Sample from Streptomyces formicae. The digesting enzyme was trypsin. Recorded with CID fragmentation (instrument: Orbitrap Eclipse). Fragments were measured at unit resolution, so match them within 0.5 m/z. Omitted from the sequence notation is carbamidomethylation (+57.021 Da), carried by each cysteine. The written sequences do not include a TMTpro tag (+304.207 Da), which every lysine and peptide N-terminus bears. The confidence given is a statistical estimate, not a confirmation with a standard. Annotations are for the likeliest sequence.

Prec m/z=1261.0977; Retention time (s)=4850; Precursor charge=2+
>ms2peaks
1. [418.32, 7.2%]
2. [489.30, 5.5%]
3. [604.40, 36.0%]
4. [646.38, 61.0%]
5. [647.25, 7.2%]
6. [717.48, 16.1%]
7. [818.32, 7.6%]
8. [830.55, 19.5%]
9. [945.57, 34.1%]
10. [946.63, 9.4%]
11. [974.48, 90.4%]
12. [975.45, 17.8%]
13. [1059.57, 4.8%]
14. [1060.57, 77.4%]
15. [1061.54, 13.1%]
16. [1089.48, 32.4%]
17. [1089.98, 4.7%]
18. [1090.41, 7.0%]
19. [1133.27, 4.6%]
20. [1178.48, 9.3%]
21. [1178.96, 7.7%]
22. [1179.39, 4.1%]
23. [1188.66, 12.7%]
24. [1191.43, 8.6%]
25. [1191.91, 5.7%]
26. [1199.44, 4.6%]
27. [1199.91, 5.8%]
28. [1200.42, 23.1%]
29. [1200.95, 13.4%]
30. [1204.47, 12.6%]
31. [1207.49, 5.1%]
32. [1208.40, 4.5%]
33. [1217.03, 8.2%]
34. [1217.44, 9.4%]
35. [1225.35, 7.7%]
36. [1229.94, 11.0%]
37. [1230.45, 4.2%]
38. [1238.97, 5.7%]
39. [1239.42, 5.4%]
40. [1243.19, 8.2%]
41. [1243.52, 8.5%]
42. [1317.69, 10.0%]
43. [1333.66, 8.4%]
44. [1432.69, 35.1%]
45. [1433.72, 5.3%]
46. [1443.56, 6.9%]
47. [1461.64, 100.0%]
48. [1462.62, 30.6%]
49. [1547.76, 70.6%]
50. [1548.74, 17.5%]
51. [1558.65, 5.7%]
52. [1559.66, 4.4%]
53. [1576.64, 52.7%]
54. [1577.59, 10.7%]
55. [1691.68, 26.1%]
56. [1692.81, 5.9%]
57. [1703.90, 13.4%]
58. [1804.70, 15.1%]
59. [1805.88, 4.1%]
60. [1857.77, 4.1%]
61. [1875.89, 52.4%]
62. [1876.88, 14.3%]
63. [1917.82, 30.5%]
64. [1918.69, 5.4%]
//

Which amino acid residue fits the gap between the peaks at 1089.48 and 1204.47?
Gap of 114.99 observed, consistent with residue mass 115.03 for aspartate (D).

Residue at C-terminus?
R (arginine).

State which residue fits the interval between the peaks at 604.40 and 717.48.
They sit 113.08 apart, and that matches leucine or isoleucine (L/I) (residue mass 113.08).

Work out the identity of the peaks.
646.38,y6
818.32,y8 +GD
974.48,y10 +GV
1089.48,y11 +D
1204.47,y12 +D
1333.66,y13 +E
1461.64,y15 +GA
1576.64,y16 +D
1691.68,y17 +D
1804.70,y18 +I
1917.82,y19 +I
418.32,b1 +I
489.30,b2 +A
604.40,b3 +D
717.48,b4 +I
830.55,b5 +I
945.57,b6 +D
1060.57,b7 +D
1188.66,b9 +GA
1317.69,b10 +E
1432.69,b11 +D
1547.76,b12 +D
1703.90,b14 +GV
1875.89,b16 +GD
1443.56,y15-H2O
1558.65,y16-H2O
1857.77,b16-H2O
647.25,y6+i
946.63,b6+i
975.45,y10+i
1061.54,b7+i
1433.72,b11+i
1462.62,y15+i
1548.74,b12+i
1577.59,y16+i
1692.81,y17+i
1805.88,y18+i
1876.88,b16+i
1918.69,y19+i

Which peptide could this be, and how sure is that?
{"IADIIDDGAEDDGVGDGVEGER": "confident"}

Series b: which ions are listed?
b1, b2, b3, b4, b5, b6, b7, b9, b10, b11, b12, b14 and b16.

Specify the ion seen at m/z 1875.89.
m/z 1875.89 corresponds to b16, i.e. the first 16 residues (IADIIDDGAEDDGVGD), charge 1+.

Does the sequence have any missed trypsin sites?
No missed sites.